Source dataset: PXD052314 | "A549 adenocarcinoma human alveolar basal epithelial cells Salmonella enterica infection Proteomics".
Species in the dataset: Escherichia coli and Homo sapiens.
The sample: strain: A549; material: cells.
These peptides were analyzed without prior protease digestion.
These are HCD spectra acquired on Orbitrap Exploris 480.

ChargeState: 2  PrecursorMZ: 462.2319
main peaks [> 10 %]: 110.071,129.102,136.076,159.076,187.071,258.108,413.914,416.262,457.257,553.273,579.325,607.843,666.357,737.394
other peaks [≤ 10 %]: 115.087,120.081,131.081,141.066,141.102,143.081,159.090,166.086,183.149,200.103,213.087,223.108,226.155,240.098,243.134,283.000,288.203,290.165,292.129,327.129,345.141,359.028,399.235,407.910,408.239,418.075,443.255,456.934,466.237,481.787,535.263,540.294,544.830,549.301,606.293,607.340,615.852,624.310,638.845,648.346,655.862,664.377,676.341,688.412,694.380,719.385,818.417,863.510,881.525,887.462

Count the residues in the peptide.
Number of residues: 8.

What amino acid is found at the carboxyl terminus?
That is leucine or isoleucine (L/I).

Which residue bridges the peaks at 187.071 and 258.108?
The spacing of 71.037 matches alanine (A), whose residue mass is 71.037.

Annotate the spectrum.
- 115.087: int AA-CO
- 136.076: imm Y
- 143.081: int AA
- 159.076: a2
- 187.071: b2
- 240.098: b3-H2O
- 258.108: b3
- 288.203: y2
- 290.165: y4²⁺
- 292.129: int YQ
- 327.129: b4-H2O
- 345.141: b4
- 399.235: y3-NH3
- 416.262: y3
- 535.263: int SYQR
- 579.325: y4
- 648.346: y5-H2O
- 666.357: y5
- 719.385: y6-H2O
- 737.394: y6

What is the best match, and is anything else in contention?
{"DAASYQRL": "99%"}

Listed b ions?
b2, b3 and b4.

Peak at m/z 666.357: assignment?
Ion y5 is the peak at m/z 666.357: the last 5 residues (SYQRL), charge 1+.

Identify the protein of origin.
Glucose-6-phosphate 1-dehydrogenase (G6PD, P11413, Homo sapiens), residues 114 to 121.